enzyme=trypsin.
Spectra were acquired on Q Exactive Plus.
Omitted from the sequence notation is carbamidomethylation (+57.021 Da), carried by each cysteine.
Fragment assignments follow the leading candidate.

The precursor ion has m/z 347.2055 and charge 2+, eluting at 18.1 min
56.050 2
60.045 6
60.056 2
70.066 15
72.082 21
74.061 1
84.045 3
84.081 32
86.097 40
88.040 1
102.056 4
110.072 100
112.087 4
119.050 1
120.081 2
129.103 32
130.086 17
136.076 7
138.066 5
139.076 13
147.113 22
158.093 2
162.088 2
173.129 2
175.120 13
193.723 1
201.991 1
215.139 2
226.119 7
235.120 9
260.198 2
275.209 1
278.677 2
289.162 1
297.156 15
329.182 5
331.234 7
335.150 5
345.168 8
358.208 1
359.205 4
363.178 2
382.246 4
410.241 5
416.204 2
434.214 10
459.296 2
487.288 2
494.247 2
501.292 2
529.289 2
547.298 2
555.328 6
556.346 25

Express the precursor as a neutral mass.
In daltons, 692.396, from (m/z − 1.00728) × 2.

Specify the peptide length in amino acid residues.
Residues: 7.

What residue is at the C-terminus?
Lysine, K.

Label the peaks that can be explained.
| m/z | ion |
|---|---|
| 70.066 | Imm-P |
| 84.081 | Imm-K-NH3 |
| 86.097 | Imm-L/I |
| 110.072 | Imm-H |
| 129.103 | y1-H2O+ |
| 130.086 | y1-NH3+ |
| 147.113 | y1+ |
| 226.119 | b3+ |
| 260.198 | y2+ |
| 297.156 | b4+ |
| 416.204 | b5-H2O+ |
| 434.214 | b5+ |
| 529.289 | b6-H2O+ |
| 547.298 | b6+ |

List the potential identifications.
1. GAPAHLK: 85%